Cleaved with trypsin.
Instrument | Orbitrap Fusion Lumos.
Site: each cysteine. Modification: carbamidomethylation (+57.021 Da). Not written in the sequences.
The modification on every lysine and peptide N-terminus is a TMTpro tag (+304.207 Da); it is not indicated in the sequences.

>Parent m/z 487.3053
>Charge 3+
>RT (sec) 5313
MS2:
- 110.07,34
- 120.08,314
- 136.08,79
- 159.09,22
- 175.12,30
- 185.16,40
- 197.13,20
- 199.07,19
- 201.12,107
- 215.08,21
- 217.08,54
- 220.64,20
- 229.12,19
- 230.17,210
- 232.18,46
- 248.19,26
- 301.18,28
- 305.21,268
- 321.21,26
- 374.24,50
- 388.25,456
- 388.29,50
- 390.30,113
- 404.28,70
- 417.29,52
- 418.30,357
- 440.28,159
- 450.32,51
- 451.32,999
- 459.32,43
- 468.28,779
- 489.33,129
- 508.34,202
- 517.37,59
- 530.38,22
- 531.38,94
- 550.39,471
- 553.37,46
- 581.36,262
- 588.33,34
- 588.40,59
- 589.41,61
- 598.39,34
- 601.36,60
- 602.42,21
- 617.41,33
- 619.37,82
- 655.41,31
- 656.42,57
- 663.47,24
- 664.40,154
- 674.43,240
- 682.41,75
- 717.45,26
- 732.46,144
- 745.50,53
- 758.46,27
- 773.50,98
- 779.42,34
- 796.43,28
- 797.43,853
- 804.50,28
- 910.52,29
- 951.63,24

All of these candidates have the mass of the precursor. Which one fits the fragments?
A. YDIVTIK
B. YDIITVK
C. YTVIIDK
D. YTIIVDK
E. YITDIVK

E = YITDIVK. Matches (b and y ions) = 2 for A, 4 for B, 2 for C, 3 for D and 8 for E.

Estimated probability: 99%
Matched peaks:
136.08 → immonium Y
199.07 → internal TD-H2O
201.12 → internal DI-CO
217.08 → internal TD
229.12 → internal DI
305.21 → intact tag
451.32 → y1
468.28 → b1
550.39 → y2
553.37 → a2
581.36 → b2
663.47 → y3
664.40 → b3-H2O
682.41 → b3
779.42 → b4-H2O
797.43 → b4
910.52 → b5